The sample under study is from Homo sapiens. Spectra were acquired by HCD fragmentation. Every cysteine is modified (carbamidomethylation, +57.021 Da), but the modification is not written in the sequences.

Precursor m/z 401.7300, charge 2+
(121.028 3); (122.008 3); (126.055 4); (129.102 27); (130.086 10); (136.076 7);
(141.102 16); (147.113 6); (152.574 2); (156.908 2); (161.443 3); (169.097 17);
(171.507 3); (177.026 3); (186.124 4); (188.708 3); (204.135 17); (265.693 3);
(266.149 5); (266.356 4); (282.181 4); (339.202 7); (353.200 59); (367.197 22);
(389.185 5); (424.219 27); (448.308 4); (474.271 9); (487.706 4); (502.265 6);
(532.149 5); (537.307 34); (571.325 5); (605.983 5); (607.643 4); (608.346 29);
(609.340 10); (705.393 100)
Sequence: PPALGYGK [90%]
Chemical formula: C38H59N9O10; Theoretical neutral mass: 801.4385 Da; Error: +8.7 ppm; Intensity explained: 82%; Bond coverage: 7 of 7; Protein's organism: Homo sapiens; Neutral mass: 801.445 Da; Residues the ladder does not order: none
Fragment annotation:
| m/z | ion |
|---|---|
| 147.11 | y1 |
| 204.14 | y2 |
| 367.20 | y3 |
| 424.22 | y4 |
| 537.31 | y5 |
| 608.35 | y6 |
| 705.39 | y7 |
| 353.20 | y7(2+) |
| 266.15 | b3 |
| 129.10 | y1-H2O |
| 130.09 | y1-NH3 |
| 186.12 | y2-H2O |
| 141.10 | PA-CO internal |
| 169.10 | PA internal |
| 282.18 | PAL internal |
| 339.20 | PALG internal |
| 502.27 | PALGY internal |
| 136.08 | Y immonium |